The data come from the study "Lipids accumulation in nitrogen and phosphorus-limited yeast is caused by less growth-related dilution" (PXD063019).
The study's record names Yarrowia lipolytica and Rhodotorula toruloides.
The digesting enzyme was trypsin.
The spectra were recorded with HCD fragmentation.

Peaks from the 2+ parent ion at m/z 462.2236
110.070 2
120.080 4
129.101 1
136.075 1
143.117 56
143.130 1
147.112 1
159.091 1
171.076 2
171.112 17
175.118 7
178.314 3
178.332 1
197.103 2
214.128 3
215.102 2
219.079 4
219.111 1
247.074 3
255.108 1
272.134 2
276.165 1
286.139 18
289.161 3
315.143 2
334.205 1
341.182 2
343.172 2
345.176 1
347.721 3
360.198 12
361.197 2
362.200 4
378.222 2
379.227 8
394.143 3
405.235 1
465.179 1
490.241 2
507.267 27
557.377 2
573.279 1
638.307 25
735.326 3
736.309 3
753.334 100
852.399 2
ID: AVDMFANR (99%)
Formula: C39H62N12O12S
Calculated mass: 922.4331 Da
Intensity explained: 86%
From protein: Uncharacterized protein (FGENESH: predicted gene_10.91, A0A0K3CKD2)
Residues: 171-178
Organism: Rhodotorula toruloides
Neutral mass: 922.433 Da
Fragment ions: 753.334 = y6+, 143.117 = a2+, 507.267 = y4+, 638.307 = y5+, 286.139 = b3+, 171.112 = b2+, 360.198 = y3+, 175.118 = y1+, 120.080 = imm F, 219.079 = int DM-CO, 247.074 = int DM, 735.326 = y6-H2O+, 289.161 = y2+, 394.143 = int DMF, 736.309 = y6-NH3+, 272.134 = y2-NH3+, 852.399 = y7+, 490.241 = y4-NH3+, 343.172 = y3-NH3+, 215.102 = int VD, 465.179 = int DMFA, 219.111 = int FA